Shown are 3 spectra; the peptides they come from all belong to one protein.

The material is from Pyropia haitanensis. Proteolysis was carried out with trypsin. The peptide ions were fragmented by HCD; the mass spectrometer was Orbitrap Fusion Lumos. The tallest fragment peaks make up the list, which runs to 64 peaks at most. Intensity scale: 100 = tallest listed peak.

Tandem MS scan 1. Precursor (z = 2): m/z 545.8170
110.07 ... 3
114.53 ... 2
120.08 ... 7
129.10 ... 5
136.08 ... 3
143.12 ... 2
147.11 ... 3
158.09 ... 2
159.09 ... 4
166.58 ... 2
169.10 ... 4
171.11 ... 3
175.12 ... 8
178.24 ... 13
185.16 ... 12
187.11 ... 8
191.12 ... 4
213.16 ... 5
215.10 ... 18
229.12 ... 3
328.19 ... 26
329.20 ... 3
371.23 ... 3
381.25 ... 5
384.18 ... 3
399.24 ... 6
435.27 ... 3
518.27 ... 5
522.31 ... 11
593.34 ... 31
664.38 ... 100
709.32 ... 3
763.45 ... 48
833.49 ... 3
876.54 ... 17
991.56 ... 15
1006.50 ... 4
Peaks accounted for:
  175.12 y1+
  435.27 y3+
  522.31 y4+
  593.34 y5+
  664.38 y6+
  763.45 y7+
  876.54 y8+
  991.56 y9+
  215.10 b2+
  328.19 b3+
  158.09 y1-NH3+
  187.11 a2+
  143.12 int VA-CO
  171.11 int VA
  120.08 imm F
Match: VDLVAASFIR (99%)

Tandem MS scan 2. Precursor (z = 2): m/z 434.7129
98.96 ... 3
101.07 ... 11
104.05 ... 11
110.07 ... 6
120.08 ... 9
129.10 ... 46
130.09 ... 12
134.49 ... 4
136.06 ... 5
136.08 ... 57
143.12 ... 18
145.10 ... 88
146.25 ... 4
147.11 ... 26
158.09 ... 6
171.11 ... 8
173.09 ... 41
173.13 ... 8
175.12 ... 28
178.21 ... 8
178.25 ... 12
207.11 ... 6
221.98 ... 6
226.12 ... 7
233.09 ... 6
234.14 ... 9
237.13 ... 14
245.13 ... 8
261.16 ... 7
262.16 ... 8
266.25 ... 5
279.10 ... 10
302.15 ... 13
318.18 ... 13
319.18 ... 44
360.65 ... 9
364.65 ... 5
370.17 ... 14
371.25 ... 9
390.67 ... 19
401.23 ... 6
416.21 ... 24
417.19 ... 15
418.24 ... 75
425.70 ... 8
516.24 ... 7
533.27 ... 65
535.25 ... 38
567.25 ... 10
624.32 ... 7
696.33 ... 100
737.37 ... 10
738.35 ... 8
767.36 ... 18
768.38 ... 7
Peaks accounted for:
  175.12 y1+
  319.18 y3+
  418.24 y4+
  533.27 y5+
  696.33 y6+
  767.36 y7+
  173.09 b2+
  158.09 y1-NH3+
  245.13 y2-NH3+
  302.15 y3-NH3+
  516.24 y5-NH3+
  145.10 a2+
  425.70 prec-H2O++
  279.10 int YD
  136.08 imm Y
Match: TAYDVGSR (99%)

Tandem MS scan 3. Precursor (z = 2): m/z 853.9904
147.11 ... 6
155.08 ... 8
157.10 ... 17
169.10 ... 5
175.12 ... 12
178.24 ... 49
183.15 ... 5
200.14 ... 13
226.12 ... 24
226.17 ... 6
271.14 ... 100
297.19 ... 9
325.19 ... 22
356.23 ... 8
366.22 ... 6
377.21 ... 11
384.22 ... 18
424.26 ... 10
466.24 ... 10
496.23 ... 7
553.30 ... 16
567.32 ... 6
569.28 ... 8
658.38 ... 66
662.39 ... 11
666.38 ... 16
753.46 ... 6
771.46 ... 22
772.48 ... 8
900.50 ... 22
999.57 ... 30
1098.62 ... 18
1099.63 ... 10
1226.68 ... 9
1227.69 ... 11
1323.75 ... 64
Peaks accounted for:
  147.11 y1+
  377.21 y3+
  658.38 y6+
  771.46 y7+
  900.50 y8+
  999.57 y9+
  1226.68 y12+
  1323.75 y13+
  662.39 y13++
  157.10 b2+
  271.14 b3+
  384.22 b4+
  753.46 y7-H2O+
  356.23 a4+
  155.08 int PG
  169.10 int PA
  226.12 int PGA
  325.19 int NLP
  1227.69 y12+ iso1
Match: GVNLPGAVVELPALTEK (99%)

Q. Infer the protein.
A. Uncharacterized protein (I4F81_012097, A0ACC3CHH7, Pyropia yezoensis).

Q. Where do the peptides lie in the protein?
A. GVNLPGAVVELPALTEK (180-196), VDLVAASFIR (209-218), TAYDVGSR (394-401).

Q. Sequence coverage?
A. Of the 501 residues in the protein, the peptides cover 35, or 7%.